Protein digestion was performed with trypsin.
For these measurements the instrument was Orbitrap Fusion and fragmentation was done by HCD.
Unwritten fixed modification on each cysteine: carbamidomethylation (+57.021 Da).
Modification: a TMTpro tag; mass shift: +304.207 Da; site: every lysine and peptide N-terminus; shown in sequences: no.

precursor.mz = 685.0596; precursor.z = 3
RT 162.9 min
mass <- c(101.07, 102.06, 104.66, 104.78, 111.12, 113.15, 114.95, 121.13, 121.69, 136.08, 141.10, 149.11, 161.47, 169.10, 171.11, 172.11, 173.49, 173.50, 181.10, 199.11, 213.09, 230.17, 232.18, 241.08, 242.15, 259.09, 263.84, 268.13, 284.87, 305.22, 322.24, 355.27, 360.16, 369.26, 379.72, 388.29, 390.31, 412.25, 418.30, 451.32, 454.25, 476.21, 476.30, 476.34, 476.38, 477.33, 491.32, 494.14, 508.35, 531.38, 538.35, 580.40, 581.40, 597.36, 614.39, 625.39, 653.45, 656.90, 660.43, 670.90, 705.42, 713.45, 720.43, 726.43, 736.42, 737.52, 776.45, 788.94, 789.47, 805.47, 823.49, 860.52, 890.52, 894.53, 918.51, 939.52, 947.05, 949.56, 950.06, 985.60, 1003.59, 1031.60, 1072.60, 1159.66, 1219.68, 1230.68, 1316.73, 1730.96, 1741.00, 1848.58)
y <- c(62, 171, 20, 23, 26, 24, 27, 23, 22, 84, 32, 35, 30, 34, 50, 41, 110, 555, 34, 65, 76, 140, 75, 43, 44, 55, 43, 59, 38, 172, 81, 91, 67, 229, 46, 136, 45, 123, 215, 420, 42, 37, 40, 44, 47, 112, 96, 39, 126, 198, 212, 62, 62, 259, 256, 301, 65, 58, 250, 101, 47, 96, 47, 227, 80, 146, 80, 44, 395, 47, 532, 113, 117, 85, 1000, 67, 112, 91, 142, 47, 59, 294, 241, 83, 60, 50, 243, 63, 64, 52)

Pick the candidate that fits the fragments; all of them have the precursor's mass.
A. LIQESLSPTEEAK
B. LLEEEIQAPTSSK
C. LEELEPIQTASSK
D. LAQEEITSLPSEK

Which one? B, LLEEEIQAPTSSK.

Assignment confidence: 99%
Fragment assignments: 101.07 = immonium Q, 102.06 = immonium E, 141.10 = internal AP-CO, 169.10 = internal AP, 171.11 = internal PT-CO, 181.10 = internal PT-H2O, 199.11 = internal PT, 241.08 = internal EE-H2O, 242.15 = internal IQ, 259.09 = internal EE, 305.22 = tag ion, 390.31 = a1, 412.25 = y5++, 418.30 = b1, 451.32 = y1, 531.38 = b2, 538.35 = y2, 625.39 = y3, 660.43 = b3, 726.43 = y4, 789.47 = b4, 805.47 = y5-H2O, 823.49 = y5, 890.52 = a5, 894.53 = y6, 918.51 = b5, 1031.60 = b6, 1159.66 = b7
Another precursor seems to contribute: KPFPDFVYK/3 at m/z 685.08, with 614.39 = y2, 713.45 = y3, 860.52 = y4, 1072.60 = y6, 1219.68 = y7, 1316.73 = y8